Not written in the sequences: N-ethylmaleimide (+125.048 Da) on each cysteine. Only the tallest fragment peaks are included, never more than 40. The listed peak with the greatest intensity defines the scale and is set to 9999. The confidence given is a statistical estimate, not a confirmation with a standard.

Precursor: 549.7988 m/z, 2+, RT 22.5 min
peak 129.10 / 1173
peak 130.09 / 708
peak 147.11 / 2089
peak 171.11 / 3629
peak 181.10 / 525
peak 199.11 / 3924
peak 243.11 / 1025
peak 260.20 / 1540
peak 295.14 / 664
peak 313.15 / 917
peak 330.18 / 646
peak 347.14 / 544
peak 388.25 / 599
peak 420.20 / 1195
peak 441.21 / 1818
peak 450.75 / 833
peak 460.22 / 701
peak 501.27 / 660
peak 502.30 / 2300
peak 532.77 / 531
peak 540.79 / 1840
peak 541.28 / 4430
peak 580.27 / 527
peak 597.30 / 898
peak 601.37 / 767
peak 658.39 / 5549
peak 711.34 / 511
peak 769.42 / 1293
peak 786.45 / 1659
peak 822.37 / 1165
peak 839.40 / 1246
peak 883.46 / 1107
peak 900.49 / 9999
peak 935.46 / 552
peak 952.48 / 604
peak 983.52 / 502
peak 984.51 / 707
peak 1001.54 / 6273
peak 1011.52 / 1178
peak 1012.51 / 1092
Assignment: PTNQGVNQLK (prob. 99%)
Mods: none; Elemental formula: C46H79N15O16; Mass error: +0.1 ppm; Cleavages seen: 9 of 9
Ions assigned: 147.11 [y1 +K], 260.20 [y2 +L], 388.25 [y3 +Q], 502.30 [y4 +N], 601.37 [y5 +V], 658.39 [y6 +G], 786.45 [y7 +Q], 900.49 [y8 +N], 450.75 [y8^2+], 1001.54 [y9 +T], 501.27 [y9^2+], 199.11 [b2 +PT], 313.15 [b3 +N], 441.21 [b4 +Q], 597.30 [b6 +GV], 711.34 [b7 +N], 839.40 [b8 +Q], 952.48 [b9 +L], 129.10 [y1-H2O], 130.09 [y1-NH3], 769.42 [y7-NH3], 883.46 [y8-NH3], 983.52 [y9-H2O], 984.51 [y9-NH3], 181.10 [b2-H2O], 295.14 [b3-H2O], 580.27 [b6-NH3], 822.37 [b8-NH3], 935.46 [b9-NH3], 171.11 [a2], 540.79 [precursor-H2O^2+], 541.28 [precursor-NH3^2+], 243.11 [int NQ]

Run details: Species in the dataset: Yarrowia lipolytica and Rhodotorula toruloides. Digestion: trypsin. Fragmentation: HCD.